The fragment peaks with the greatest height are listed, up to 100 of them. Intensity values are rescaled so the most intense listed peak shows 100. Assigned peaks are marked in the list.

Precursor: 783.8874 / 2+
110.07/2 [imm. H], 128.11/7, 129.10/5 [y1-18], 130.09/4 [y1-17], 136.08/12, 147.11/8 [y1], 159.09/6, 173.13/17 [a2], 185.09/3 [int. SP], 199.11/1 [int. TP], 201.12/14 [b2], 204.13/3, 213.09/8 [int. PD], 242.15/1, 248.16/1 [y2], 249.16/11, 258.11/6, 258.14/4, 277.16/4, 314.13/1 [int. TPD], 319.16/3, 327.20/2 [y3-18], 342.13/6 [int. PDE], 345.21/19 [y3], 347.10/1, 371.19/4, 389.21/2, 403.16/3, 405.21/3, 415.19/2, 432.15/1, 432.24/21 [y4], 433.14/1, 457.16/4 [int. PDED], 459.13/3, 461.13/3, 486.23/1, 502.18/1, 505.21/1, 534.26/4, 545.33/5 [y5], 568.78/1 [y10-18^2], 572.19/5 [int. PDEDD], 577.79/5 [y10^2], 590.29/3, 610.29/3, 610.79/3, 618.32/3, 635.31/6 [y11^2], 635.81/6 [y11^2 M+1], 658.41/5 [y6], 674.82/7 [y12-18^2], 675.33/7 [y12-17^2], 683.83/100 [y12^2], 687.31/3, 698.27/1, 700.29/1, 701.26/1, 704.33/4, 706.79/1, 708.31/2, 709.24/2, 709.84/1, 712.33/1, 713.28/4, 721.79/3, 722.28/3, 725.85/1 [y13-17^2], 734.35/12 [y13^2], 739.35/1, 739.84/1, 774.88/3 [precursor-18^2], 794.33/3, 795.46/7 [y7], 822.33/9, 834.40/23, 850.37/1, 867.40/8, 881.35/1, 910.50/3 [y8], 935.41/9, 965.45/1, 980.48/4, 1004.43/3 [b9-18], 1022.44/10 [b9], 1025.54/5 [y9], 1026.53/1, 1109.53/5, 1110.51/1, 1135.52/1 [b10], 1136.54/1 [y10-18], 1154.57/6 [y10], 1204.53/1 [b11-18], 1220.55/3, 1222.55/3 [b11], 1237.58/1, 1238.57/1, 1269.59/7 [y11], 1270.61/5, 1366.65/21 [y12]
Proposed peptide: VTPDEDDHLLSPTK
Est. probability: 0.99
Explained intensity: 62% | Cleavages seen: 13 of 13 | Protein: B-cell lymphoma/leukemia 11B (BCL11B, Q9C0K0) | Taxon: Homo sapiens | Precursor neutral mass: 1565.760 Da

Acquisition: Derived from Homo sapiens. Conditions of this sample: material: peripheral blood mononuclear cell nuclear extract; treatment: none (nuclear proteome); extract: nuclear extract, FASP digest; method: label-free, SAX fractionation; fraction: SAX pH 6. Fragmented using HCD.